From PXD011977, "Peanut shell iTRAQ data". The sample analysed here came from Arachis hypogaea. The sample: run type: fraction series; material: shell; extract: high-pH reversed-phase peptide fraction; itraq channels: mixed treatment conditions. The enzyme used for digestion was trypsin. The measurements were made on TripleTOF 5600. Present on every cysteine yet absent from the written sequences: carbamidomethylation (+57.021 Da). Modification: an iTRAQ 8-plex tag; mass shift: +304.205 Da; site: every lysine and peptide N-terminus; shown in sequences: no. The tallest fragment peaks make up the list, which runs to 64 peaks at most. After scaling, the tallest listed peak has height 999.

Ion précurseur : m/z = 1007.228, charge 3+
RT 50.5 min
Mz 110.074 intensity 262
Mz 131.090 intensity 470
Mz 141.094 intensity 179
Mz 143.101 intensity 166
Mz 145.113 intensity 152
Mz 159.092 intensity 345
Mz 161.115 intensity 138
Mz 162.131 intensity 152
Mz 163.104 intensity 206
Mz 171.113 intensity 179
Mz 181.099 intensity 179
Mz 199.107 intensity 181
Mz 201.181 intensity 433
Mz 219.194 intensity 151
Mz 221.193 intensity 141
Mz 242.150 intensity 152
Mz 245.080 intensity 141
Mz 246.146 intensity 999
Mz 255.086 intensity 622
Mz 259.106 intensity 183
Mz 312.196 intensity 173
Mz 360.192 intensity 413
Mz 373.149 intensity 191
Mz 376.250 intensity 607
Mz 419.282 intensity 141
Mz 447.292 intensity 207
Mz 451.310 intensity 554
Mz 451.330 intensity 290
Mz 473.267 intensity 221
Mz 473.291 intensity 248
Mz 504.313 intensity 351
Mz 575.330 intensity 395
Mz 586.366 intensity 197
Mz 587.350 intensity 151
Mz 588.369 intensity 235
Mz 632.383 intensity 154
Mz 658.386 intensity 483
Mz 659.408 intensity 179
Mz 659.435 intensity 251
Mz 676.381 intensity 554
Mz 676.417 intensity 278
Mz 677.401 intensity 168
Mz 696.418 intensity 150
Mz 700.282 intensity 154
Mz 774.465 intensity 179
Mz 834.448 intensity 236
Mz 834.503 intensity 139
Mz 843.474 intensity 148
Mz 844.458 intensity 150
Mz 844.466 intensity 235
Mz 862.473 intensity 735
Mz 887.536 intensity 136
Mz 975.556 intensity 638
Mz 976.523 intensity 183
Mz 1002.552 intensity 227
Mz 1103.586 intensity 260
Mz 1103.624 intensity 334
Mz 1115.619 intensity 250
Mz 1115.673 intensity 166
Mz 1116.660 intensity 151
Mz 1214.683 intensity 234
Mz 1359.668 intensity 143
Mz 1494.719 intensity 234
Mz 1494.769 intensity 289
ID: AAGATWIQFDEPTLVLDLDAHK (firm, 99%)
Mods: only the fixed ones
Matched intensity: 39%
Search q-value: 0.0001
Ion assignments: imm(H) at 110.074, imm(W) at 159.092, b1 at 376.250, b2 at 447.292, y1 at 451.310, b3 at 504.313, y2 at 588.369, b5-H2O at 658.386, y3 at 659.408, b5 at 676.381, b6-H2O at 844.458, b6 at 862.473, y5 at 887.536, b7 at 975.556, y6 at 1002.552, b8 at 1103.624, y7 at 1115.619, y8 at 1214.683, b11 at 1494.769